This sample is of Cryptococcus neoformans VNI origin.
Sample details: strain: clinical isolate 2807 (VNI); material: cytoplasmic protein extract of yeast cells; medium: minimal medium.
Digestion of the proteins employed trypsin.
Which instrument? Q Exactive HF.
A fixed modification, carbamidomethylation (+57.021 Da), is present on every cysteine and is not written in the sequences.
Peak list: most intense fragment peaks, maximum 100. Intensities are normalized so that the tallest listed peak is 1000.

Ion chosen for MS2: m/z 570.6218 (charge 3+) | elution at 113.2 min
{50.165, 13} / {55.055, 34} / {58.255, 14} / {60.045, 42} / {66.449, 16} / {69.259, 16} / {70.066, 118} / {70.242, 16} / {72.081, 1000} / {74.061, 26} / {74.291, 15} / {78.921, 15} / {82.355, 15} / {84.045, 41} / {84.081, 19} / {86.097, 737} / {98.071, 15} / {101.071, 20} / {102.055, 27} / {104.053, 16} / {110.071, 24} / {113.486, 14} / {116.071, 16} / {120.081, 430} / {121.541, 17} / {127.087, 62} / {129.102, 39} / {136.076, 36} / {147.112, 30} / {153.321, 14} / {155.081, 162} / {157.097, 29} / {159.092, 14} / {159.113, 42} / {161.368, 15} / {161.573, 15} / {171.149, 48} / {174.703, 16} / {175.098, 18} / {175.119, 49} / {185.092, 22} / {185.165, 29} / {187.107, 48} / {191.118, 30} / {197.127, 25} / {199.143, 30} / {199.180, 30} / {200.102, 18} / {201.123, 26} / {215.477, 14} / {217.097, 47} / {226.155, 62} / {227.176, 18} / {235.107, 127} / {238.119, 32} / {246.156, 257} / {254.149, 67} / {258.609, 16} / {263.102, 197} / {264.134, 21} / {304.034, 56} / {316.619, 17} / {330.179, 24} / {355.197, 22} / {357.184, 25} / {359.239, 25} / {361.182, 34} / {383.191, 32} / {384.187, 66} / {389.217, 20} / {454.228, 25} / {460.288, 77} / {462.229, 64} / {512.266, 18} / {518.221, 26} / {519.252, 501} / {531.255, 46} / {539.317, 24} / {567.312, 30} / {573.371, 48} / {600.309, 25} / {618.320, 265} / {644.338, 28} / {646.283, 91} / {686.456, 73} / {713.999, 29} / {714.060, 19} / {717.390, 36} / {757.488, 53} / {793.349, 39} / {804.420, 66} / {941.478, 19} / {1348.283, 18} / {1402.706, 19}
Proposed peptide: FDPSAQFLSVVGTDAR
Certainty: confident
Modified residues: none | Molecular formula: C76H116N20O25 | Monoisotopic mass: 1708.8420 Da | Precursor mass error: +0.9 ppm | Intensity explained: 73% | Bond coverage: 12 of 15 | From protein: Pre-mRNA-processing factor 19 (CNAG_01733, J9W1J2) | Precursor neutral mass: 1708.844 Da | Stretches of unproven order: F1-D2, P3-A5
Interpreted peaks:
175.119 → y1 +R
246.156 → y2 +A
361.182 → y3 +D
462.229 → y4 +T
519.252 → y5 +G
618.320 → y6 +V
717.390 → y7 +V
804.420 → y8 +S
263.102 → b2 +FD
518.221 → b5 +PSA
646.283 → b6 +Q
793.349 → b7 +F
600.309 → y6-H2O
235.107 → a2
129.102 → internal-VG-CO
157.097 → internal-VG
159.113 → internal-SV-CO
171.149 → internal-VV-CO
185.092 → internal-PS
187.107 → internal-SV
199.143 → internal-VV
200.102 → internal-AQ
201.123 → internal-LS
384.187 → internal-PSAQ
389.217 → internal-QFL
531.255 → internal-PSAQF
644.338 → internal-PSAQFL
60.045 → Imm-S
70.066 → Imm-P
72.081 → Imm-V
74.061 → Imm-T
84.045 → Imm-Q-NH3
86.097 → Imm-L/I
101.071 → Imm-Q
120.081 → Imm-F